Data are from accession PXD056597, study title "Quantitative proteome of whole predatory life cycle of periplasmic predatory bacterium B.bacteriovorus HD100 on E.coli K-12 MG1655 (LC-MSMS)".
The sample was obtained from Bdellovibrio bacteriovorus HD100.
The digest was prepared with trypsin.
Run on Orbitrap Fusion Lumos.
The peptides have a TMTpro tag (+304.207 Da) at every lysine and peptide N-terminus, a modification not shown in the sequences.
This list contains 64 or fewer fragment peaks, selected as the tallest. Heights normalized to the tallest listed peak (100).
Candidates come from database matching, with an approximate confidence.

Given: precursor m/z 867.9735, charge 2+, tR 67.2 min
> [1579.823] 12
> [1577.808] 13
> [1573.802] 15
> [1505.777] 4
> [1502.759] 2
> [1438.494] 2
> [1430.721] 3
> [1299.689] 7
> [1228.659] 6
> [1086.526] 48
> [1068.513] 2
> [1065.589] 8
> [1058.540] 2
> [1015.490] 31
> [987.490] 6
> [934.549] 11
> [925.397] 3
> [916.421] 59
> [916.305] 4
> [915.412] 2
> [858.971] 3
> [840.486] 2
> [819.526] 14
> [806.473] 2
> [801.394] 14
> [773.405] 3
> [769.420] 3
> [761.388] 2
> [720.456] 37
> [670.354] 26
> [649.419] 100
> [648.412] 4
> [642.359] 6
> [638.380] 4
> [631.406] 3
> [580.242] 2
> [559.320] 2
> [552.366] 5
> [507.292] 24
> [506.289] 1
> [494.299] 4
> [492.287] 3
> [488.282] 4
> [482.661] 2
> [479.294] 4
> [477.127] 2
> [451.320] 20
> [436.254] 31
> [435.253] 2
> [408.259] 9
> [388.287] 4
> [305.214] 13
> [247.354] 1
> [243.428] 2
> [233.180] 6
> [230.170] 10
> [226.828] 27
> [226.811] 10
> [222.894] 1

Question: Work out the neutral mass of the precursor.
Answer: 1733.932 Da, obtained as 2 × (m/z − 1.00728).

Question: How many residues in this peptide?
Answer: It contains 10 residues.

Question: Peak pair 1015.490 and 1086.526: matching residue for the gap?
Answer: The step is 71.036; alanine (A) has residue mass 71.037 and matches it.

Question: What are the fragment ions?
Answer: 451.320: y1, 552.366: y2, 649.419: y3, 720.456: y4, 819.526: y5, 934.549: y6, 1065.589: y7, 1228.659: y8, 1299.689: y9, 436.254: b1, 507.292: b2, 670.354: b3, 801.394: b4, 916.421: b5, 1015.490: b6, 1086.526: b7, 631.406: y3-18, 1068.513: b7-18, 408.259: a1, 479.294: a2, 642.359: a3, 773.405: a4, 987.490: a6, 858.971: parent-18^2, 305.214: intact tag

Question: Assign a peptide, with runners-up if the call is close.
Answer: MAYMDVAPTK
Assignment confidence: almost certain
Alternative assignments: none

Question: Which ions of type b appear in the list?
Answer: b1, b2, b3, b4, b5, b6 and b7.

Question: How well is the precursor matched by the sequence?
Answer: With a calculated m/z of 867.9743, the error comes to -1.0 ppm.